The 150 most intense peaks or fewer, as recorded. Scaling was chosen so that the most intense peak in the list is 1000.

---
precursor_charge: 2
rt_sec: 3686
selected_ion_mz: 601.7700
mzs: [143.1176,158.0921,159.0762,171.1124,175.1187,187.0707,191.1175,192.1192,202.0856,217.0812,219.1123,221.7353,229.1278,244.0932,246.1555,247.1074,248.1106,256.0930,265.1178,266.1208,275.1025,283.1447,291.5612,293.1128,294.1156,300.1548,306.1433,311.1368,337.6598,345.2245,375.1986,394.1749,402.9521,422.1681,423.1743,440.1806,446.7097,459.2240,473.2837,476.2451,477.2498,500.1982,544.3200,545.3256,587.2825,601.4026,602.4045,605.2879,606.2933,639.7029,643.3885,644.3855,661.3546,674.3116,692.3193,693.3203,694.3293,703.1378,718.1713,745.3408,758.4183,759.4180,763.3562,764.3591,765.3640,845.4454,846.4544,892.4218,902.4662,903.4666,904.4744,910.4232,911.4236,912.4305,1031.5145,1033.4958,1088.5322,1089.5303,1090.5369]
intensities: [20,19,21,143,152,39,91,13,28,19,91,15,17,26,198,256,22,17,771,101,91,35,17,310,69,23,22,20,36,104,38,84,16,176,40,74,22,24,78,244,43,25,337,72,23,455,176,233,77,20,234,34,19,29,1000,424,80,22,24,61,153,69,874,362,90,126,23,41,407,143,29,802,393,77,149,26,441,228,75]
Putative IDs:
#1 EYFASETEAR: confident, 99%
Molecular formula: C52H75N13O20; Intensity explained: 63%; Cleavages seen: 8 of 9; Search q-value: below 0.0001; Organism: Bdellovibrio bacteriovorus; Precursor neutral mass: 1201.525 Da; Order taken from the database: E1-Y2
What each peak is: y1-NH3 at 158.09, internal AS at 159.08, y1 at 175.12, internal FA-CO at 191.12, internal FA-CO iso1 at 192.12, internal SE at 217.08, internal FA at 219.11, y2-NH3 at 229.13, y2 at 246.16, a2 at 265.12, a2 iso1 at 266.12, b2-H2O at 275.10, internal YF-CO at 283.14, b2 at 293.11, b2 iso1 at 294.12, internal FAS at 306.14, internal YF at 311.14, y6-H2O++ at 337.66, y3 at 375.20, b3-H2O at 422.17, b3-H2O iso1 at 423.17, b3 at 440.18, y8-H2O++ at 446.71, y4 at 476.25, y4 iso1 at 477.25, y5-H2O at 587.28, y5 at 605.29, y5 iso1 at 606.29, y6-H2O at 674.31, y6 at 692.32, y6 iso1 at 693.32, y6 iso2 at 694.33, y7-H2O at 745.34, y7 at 763.36, y7 iso1 at 764.36, y7 iso2 at 765.36, y8-H2O at 892.42, y8 at 910.42, y8 iso1 at 911.42, y8 iso2 at 912.43
Likely also present: IGEGSDVAQAVR/2 at m/z 601.31, with b2 at 171.11, b3 at 300.15, y3 at 345.22, y4 at 473.28, y5 at 544.32, y6 at 643.39, y7 at 758.42, y8 at 845.45, y9 at 902.47, y10 at 1031.51, y11 at 1088.53

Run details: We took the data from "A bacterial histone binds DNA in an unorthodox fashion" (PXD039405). Conditions of this sample: organism: Bdellovibrio bacteriovorus; material: cells; extract: whole cell extract; method: Q Exactive, HCD, 120 min gradient. Digestion was done with trypsin. The fragments were produced by HCD.